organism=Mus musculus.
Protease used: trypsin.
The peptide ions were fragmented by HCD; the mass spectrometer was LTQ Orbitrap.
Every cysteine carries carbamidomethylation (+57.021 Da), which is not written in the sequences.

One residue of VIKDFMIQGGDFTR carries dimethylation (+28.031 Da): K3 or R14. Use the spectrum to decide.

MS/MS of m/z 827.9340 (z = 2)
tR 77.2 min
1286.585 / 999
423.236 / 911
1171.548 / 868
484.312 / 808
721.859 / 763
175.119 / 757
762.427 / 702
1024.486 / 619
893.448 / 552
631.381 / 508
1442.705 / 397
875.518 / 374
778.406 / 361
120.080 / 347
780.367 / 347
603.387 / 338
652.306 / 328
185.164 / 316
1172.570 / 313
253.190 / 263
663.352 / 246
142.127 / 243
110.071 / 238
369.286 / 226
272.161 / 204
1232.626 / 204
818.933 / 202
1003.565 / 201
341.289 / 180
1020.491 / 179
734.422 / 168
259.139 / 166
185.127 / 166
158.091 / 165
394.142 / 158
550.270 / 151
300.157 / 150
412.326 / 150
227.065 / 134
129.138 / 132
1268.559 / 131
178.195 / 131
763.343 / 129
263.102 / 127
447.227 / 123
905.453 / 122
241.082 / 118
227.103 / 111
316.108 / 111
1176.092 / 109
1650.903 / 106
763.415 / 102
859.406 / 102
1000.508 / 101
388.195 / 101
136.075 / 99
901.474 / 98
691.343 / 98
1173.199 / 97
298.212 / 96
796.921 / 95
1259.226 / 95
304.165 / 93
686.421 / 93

K3, not R14, is consistent with y3 at 423.236, y10 at 1171.548 and y11 at 1286.585. Site assignment: K3 (VIK[Dimethyl]DFMIQGGDFTR).

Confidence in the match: 90%
What each peak is: 175.119 = y1, 423.236 = y3, 652.306 = y6, 780.367 = y7, 893.448 = y8, 447.227 = y8++, 1024.486 = y9, 1171.548 = y10, 1286.585 = y11, 1442.705 = y12, 721.859 = y12++, 778.406 = y13++, 369.286 = b3, 484.312 = b4, 631.381 = b5, 762.427 = b6, 1003.565 = b8, 1232.626 = b11, 158.091 = y1-NH3, 259.139 = y2-NH3, 763.343 = y7-NH3, 185.164 = a2, 341.289 = a3, 603.387 = a5, 734.422 = a6, 818.933 = precursor-H2O++, 263.102 = internal DF, 272.161 = internal K[Dimethyl]D, 394.142 = internal DFM, 550.270 = internal K[Dimethyl]DFM, 120.080 = imm F